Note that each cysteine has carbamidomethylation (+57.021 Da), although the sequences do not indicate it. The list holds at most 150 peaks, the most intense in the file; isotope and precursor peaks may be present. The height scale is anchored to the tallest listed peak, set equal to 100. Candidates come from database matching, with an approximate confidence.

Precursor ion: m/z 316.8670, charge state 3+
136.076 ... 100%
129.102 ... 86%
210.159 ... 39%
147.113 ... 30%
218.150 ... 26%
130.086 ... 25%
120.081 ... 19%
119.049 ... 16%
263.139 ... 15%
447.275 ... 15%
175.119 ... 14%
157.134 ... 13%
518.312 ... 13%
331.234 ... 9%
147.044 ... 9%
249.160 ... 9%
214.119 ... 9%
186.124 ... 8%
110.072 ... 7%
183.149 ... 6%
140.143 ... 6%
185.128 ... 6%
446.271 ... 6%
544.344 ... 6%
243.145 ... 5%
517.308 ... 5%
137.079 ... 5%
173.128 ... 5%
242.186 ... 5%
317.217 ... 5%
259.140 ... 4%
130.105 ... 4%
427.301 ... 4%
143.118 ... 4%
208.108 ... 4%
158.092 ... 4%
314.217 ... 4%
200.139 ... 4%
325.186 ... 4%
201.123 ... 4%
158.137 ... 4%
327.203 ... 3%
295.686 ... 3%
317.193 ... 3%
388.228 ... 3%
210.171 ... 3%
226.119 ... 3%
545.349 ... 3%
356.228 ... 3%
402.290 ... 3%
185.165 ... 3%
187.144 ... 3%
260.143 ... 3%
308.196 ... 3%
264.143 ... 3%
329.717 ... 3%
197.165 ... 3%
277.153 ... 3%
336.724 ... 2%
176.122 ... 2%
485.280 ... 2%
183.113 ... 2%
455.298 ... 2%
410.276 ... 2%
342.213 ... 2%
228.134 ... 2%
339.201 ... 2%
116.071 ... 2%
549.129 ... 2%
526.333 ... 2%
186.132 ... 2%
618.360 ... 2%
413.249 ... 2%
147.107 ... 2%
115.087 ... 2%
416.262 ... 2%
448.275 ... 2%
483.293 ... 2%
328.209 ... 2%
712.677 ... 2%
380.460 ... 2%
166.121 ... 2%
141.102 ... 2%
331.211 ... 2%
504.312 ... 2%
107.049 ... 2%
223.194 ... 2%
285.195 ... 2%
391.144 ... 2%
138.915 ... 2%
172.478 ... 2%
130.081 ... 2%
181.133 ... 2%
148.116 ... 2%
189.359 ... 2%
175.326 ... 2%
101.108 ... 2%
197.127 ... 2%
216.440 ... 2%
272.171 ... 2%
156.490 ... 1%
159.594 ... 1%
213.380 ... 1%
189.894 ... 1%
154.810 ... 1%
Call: YLKNVIAK
ID confidence: very likely, 95%
PTMs: none; Theoretical neutral mass: 947.5804 Da; Intensity explained: 48%; Bond coverage: 5 of 7; Measured neutral mass: 947.579 Da
Assignments: imm(K) 101.108, y1-H2O 129.102, y1-NH3 130.086, y1-H2O M+1 130.105, imm(Y) 136.076, imm(Y) M+1 137.079, y1 147.113, y1 M+1 148.116, y3++ 166.121, y2-H2O 200.139, y2-NH3 201.123, y2 218.150, a2 249.160, b2 277.153, int NVI 327.203, y3 331.234, y6++ 336.724, int KNV 342.213, int LKN 356.228, b3-NH3 388.228, int LKNV 455.298, y5 544.344, y5 M+1 545.349, b5 618.360

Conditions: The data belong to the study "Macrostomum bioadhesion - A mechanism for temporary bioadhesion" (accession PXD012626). Derived from Macrostomum lignano. Sample details: strain: DV1. Protein cleavage by trypsin. Mass spectrometer Q Exactive, fragmentation HCD.